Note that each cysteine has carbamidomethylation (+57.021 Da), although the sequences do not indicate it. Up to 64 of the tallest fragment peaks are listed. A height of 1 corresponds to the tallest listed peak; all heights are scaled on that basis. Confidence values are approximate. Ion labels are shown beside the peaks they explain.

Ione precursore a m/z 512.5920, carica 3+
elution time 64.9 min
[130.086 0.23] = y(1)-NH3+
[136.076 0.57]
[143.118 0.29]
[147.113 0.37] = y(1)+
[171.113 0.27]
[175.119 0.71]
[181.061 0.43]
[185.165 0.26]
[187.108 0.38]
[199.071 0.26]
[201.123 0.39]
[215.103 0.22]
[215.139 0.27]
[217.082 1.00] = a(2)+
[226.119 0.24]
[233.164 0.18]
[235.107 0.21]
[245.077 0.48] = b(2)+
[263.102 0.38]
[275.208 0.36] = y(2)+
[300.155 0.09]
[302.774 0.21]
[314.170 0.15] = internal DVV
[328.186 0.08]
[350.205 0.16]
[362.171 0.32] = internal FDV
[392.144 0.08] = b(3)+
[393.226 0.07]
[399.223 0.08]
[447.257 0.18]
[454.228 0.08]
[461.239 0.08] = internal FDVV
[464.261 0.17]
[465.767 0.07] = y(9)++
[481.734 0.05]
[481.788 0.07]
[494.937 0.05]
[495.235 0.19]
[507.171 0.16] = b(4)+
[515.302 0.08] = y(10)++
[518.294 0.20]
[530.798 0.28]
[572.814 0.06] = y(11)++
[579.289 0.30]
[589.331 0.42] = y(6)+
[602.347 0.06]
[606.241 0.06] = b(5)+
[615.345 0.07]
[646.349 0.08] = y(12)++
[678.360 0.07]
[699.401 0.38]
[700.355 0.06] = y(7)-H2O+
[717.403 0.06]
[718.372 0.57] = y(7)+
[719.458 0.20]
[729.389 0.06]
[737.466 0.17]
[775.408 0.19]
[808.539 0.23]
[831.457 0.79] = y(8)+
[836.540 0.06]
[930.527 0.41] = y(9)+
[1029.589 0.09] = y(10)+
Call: DEFDVVLEDAGAKK
Confidence in the match: 99%
Modifications: none; Molecular formula: C67H106N16O25; Mass error: +1.7 ppm; Bond coverage: 9 of 13; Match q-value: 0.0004

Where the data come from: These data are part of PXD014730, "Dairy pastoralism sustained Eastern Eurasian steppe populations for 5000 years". Conditions of this sample: organism: Homo sapiens (ancient); material: dental calculus; extract: demineralized, SP3 protein extraction. Protease used: trypsin. Instrument of acquisition: Q Exactive.